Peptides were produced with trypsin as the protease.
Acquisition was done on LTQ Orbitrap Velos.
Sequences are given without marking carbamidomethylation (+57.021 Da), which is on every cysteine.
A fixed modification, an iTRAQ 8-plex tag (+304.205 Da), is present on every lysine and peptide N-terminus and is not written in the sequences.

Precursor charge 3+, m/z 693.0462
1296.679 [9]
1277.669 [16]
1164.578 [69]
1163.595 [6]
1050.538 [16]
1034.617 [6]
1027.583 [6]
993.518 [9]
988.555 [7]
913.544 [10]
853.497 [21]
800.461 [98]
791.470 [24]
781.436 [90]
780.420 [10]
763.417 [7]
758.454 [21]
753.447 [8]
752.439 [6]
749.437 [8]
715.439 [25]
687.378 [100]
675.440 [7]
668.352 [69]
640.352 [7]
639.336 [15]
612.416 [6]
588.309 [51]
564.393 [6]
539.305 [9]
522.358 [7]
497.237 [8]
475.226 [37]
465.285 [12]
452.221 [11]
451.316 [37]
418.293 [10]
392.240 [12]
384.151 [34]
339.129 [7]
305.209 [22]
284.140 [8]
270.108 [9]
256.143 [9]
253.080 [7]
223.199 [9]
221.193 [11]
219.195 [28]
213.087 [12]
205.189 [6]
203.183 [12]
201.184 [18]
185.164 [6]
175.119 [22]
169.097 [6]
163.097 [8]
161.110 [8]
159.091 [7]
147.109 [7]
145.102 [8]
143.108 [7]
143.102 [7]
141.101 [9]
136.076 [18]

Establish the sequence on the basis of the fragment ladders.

The precursor has m/z 693.0462 and charge 3+, which gives a neutral mass of 2076.117 Da.

y ions read from the C-terminal end; the starting point is water plus a proton (19.018):
y1 175.119: +156.101 = R
y? 475.226: +300.107 = a gap (could be H + Y, or N + W, in either order)
y? 588.309: +113.083 = L/I
y? 687.378: +99.069 = V
y? 800.461: +113.083 = L/I
y? 913.544: +113.083 = L/I
y? 1027.583: +114.039 = N
y? 1296.679: +269.096 = residues left unassigned
The gap from the last y ion to the whole peptide (MH+) is 780.45, which corresponds to residues left unassigned

b ions, from the N-terminus, starting at a proton (1.007):
b1 392.240: +391.233 = S with the terminal +304.21
b2 539.305: +147.065 = F
b3 668.352: +129.047 = E
b4 781.436: +113.084 = L/I
b6 993.518: +212.082 = a gap (could be D + P, in either order)
b7 1050.538: +57.020 = G
b8 1164.578: +114.040 = N
b9 1277.669: +113.091 = L/I

Together the steps give SFEL[212.082 Da]GNLLVL[300.107 Da]R, with each open stretch written as its mass. L stands for leucine or isoleucine, which have the same mass.

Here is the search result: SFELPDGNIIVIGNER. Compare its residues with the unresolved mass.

212.082: PD, 212.080 by calculation
300.107: GNE, 300.107 by calculation
The whole peptide comes to 2076.116 Da, against 2076.117 measured.

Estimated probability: 99%
Marked peaks: 175.119: y(1), 213.087: internal-PD, 270.108: internal-PDG, 305.209: whole tag, 384.151: internal-PDGN, 392.240: b(1), 475.226: y(4), 497.237: internal-PDGNI, 539.305: b(2), 588.309: y(5), 640.352: a(3), 668.352: b(3), 687.378: y(6), 753.447: a(4), 763.417: b(4)-18, 781.436: b(4), 800.461: y(7), 913.544: y(8), 993.518: b(6), 1027.583: y(9), 1050.538: b(7), 1164.578: b(8), 1277.669: b(9), 1296.679: y(12)